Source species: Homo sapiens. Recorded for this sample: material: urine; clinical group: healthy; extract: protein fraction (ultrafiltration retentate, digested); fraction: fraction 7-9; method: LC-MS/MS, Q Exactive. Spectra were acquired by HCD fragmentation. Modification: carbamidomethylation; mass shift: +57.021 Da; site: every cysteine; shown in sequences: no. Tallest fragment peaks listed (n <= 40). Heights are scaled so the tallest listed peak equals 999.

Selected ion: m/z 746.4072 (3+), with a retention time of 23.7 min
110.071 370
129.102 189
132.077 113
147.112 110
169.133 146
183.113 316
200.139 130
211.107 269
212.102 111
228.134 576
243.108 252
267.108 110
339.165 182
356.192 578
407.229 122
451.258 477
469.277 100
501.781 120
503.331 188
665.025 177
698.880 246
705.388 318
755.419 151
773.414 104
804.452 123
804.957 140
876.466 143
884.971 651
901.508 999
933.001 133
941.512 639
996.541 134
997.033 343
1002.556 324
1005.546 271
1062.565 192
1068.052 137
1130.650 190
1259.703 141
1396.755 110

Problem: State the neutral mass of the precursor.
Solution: In daltons, 2236.200, from (m/z − 1.00728) × 3.

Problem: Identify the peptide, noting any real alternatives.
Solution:
#1 LNQLCVLHEKTPVSDRVTK 0.99

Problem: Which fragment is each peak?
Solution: 147.112 -> y(1)+ +K, 503.331 -> y(4)+ +RVT, 705.388 -> y(6)+ +SD, 804.452 -> y(7)+ +V, 901.508 -> y(8)+ +P, 451.258 -> y(8)++, 1002.556 -> y(9)+ +T, 501.781 -> y(9)++, 1130.650 -> y(10)+ +K, 1259.703 -> y(11)+ +E, 1396.755 -> y(12)+ +H, 698.880 -> y(12)++, 755.419 -> y(13)++ +L, 804.957 -> y(14)++ +V, 884.971 -> y(15)++ +C, 941.512 -> y(16)++ +L, 1005.546 -> y(17)++ +Q, 1062.565 -> y(18)++ +N, 228.134 -> b(2)+ +LN, 356.192 -> b(3)+ +Q, 469.277 -> b(4)+ +L, 129.102 -> y(1)-H2O+, 876.466 -> y(15)-NH3++, 933.001 -> y(16)-NH3++, 996.541 -> y(17)-H2O++, 997.033 -> y(17)-NH3++, 211.107 -> b(2)-NH3+, 339.165 -> b(3)-NH3+, 200.139 -> a(2)+, 243.108 -> internal NQ, 267.108 -> internal HE, 110.071 -> Imm-H

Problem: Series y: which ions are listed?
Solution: y1, y4, y6, y7, y8, y9, y10, y11, y12, y13, y14, y15, y16, y17 and y18.

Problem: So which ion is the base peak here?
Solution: Peak m/z 901.508 -> y(8)+: the last 8 residues (PVSDRVTK), charge 1+.